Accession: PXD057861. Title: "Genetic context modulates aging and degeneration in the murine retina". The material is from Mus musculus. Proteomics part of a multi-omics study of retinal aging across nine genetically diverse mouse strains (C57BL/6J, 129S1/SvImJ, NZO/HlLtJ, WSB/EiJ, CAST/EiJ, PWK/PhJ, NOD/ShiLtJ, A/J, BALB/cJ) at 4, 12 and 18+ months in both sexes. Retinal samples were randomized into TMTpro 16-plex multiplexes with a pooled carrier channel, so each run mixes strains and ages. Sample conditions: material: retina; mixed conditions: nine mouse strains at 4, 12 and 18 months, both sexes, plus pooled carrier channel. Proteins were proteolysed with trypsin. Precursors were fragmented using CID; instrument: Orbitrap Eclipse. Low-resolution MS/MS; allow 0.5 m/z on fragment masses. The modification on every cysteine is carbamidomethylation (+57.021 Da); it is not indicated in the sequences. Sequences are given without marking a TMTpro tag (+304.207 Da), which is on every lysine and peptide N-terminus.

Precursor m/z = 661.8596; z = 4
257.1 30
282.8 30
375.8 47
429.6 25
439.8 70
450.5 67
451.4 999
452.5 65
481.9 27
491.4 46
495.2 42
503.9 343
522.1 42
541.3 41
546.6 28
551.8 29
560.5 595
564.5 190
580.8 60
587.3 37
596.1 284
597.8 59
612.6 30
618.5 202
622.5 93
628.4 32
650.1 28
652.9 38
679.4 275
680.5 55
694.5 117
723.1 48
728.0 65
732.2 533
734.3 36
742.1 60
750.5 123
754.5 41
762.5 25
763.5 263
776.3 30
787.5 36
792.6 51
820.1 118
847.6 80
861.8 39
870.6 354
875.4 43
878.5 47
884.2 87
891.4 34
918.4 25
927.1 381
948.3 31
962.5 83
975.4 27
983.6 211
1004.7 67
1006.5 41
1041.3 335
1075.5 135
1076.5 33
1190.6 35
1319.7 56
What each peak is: 451.4 is y1; 560.5 is b7^2; 927.1 is b13^2; 870.6 is b12^2; 503.9 is b6^2; 1041.3 is b15^2; 596.1 is b8^2; 679.4 is y3; 763.5 is y10^2; 983.6 is b14^2; 564.5 is y2; 750.5 is b4; 820.1 is y11^2; 622.5 is b3; 884.2 is y12^2; 452.5 is y1 isotope; 728.0 is y9^2; 742.1 is b10^2; 1319.7 is b9; 680.5 is y3 isotope; 792.6 is y4; 878.5 is b5; 491.4 is b2; 1006.5 is b6; 1190.6 is b8; 948.3 is y13^2; 282.8 is y2^2
Top hit: DAMQQQLAEYQELLDIK, 99%
Mods: only the fixed ones
Formula: C104[13C]14H192N24[15N]4O37S
Precursor error: +0.7 ppm
Organism: Mus musculus
Precursor neutral mass: 2643.409 Da
Order not fixed by the main ion series: D1-A2, Q11-E12